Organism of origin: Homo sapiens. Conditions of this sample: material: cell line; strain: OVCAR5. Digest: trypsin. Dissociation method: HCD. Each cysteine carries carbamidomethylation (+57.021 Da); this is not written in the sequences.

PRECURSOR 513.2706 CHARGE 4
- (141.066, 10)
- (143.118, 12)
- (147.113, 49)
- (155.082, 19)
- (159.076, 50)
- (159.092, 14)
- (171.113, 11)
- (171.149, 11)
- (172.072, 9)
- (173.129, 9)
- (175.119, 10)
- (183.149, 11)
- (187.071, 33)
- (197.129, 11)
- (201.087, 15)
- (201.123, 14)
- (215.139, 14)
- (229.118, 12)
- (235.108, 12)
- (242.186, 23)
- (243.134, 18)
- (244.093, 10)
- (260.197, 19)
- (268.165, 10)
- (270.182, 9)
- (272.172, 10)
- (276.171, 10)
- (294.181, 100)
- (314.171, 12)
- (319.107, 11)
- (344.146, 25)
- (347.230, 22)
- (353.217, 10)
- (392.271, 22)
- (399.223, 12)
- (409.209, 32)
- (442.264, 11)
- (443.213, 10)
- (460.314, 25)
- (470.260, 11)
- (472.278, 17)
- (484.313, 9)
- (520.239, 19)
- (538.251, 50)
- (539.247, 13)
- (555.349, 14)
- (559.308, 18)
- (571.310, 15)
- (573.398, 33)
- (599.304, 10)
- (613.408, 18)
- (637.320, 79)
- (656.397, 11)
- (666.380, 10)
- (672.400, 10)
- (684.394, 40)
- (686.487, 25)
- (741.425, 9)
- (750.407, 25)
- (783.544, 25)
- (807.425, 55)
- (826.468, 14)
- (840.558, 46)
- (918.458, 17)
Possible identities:
1. LKLEAELGNM(+15.99)QGLVEDFK: secure
Elemental formula: C90H148N22O30S
Monoisotopic mass: 2049.0452 Da
Explained intensity: 48%
Bond coverage: 11 of 17
Species: Homo sapiens
Order not shown by the fragments: L1-K2, L3-E4, L7-Q11
Peak identities: 147.113 [y1]; 242.186 [b2]; 270.182 [internal GLV]; 276.171 [y2-18]; 294.181 [y2]; 314.171 [internal LEA]; 319.107 [internal GNM(+15.99)]; 344.146 [internal VED]; 399.223 [internal GLVE]; 409.209 [y3]; 442.264 [internal KLEA]; 443.213 [internal LEAE]; 484.313 [b4]; 520.239 [y4-18]; 538.251 [y4]; 555.349 [b5]; 637.320 [y5]; 656.397 [a6]; 666.380 [b6-18]; 684.394 [b6]; 750.407 [y6]; 807.425 [y7]; 918.458 [y8-17]